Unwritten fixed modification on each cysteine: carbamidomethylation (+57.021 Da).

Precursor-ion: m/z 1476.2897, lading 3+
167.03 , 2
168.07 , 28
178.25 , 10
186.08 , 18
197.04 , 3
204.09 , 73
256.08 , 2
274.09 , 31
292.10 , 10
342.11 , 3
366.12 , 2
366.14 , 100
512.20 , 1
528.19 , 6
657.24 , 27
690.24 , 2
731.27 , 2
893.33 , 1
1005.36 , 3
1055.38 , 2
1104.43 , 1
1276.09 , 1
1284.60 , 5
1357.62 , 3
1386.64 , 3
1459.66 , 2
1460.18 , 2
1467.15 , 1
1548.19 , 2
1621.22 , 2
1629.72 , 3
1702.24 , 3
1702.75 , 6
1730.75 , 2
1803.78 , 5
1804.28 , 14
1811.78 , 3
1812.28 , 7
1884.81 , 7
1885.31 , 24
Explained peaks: none made
Sequence: no confident match
Measured neutral mass: 4425.847 Da

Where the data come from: Species sampled: Homo sapiens. The protease used was trypsin. MS instrument: Orbitrap Fusion Lumos | fragmentation: HCD.